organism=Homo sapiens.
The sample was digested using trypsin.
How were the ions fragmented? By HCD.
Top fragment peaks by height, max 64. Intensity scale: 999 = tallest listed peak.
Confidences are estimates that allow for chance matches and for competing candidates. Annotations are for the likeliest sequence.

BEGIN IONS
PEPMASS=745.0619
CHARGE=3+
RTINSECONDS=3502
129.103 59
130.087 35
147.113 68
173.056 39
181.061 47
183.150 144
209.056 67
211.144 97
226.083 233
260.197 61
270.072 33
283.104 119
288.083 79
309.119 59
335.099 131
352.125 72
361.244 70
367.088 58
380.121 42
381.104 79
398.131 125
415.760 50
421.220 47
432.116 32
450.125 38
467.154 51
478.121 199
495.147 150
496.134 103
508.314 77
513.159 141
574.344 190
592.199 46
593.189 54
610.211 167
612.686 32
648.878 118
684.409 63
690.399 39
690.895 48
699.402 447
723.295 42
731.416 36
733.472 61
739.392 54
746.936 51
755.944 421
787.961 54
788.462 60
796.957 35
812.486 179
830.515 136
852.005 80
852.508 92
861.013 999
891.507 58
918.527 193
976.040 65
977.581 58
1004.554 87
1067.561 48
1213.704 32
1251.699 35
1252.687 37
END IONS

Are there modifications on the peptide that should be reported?
Yes, it carries cyclisation to pyroglutamate on the N-terminus.

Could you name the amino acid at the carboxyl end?
Residue: lysine (K).

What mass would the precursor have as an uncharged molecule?
By the relation M = (m/z − 1.00728) × 3, M is 2232.164 Da.

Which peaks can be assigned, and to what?
861.013 y14++; 699.402 y11++; 755.944 y12++; 226.083 b2; 918.527 y15++; 812.486 y13++; 610.211 b6; 495.147 b5-H2O; 183.150 PL-CO internal; 513.159 b5; 830.515 y7; 398.131 b4; 283.104 b3; 648.878 y10++; 496.134 b5-NH3; 211.144 PL internal; 852.508 y14-H2O++ isotope; 1004.554 y17++; 852.005 y14-H2O++; 381.104 b4-NH3; 288.083 GDD internal; 508.314 y4; 361.244 y3; 147.113 y1; 209.056 b2-NH3; 976.040 y16++; 684.409 PPKFTL internal; 260.197 y2; 129.103 y1-H2O; 977.581 y8; 593.189 b6-NH3; 739.392 prec-NH3+++; 746.936 y12-H2O++; 415.760 y7++; 690.895 y11-NH3++; 421.220 TYR internal; 592.199 b6-H2O; 723.295 b7; 380.121 b4-H2O; 690.399 y11-H2O++; 173.056 GD internal; 130.087 y1-NH3

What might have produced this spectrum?
(pyro)-QNGDDPLLTYRFPPKFTLK (0.99)

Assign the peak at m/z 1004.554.
m/z 1004.554: y17++, the last 17 residues (GDDPLLTYRFPPKFTLK), charge 2+.

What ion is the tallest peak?
Peak m/z 861.013 -> y14++: the last 14 residues (PLLTYRFPPKFTLK), charge 2+.

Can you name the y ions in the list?
y1, y2, y3, y4, y7, y8, y10, y11, y12, y13, y14, y15, y16 and y17.

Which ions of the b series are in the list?
b2, b3, b4, b5, b6 and b7.